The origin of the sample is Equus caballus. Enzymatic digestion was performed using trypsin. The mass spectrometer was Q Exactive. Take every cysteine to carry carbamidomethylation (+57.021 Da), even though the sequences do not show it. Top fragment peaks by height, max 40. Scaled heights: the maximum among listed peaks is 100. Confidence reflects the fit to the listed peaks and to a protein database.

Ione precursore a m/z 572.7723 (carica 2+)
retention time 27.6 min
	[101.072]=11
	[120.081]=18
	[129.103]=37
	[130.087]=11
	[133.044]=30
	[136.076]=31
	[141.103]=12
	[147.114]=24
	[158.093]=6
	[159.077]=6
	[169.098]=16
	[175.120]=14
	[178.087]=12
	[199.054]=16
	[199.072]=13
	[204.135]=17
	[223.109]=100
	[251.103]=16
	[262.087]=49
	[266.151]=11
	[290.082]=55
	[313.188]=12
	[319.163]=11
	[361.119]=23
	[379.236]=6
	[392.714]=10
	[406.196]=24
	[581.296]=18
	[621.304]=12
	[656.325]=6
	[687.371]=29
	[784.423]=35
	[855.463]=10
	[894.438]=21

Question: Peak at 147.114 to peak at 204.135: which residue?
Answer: Here the gap is 57.021, a match for glycine (G) with its residue mass of 57.021.

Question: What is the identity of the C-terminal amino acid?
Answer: Lysine (K).

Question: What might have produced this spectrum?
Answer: CEAPPAISN(+0.98)GK
Est. probability: 0.99

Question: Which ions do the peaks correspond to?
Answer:
- 129.10: y1-H2O
- 130.09: y1-NH3
- 133.04: a1
- 141.10: internal-AP-CO
- 147.11: y1
- 169.10: internal-AP
- 204.14: y2
- 262.09: a2
- 266.15: internal-APP
- 290.08: b2
- 319.16: y3
- 361.12: b3
- 379.24: internal-PPAI
- 392.71: y8²⁺
- 406.20: y4
- 581.30: internal-PPAISN(+0.98)
- 687.37: y7
- 784.42: y8
- 855.46: y9

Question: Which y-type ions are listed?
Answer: y1, y2, y3, y4, y7, y8 and y9.

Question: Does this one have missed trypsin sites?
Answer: None.

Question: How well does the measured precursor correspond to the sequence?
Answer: The calculated value is m/z 572.7688, and the resulting error is +6.1 ppm.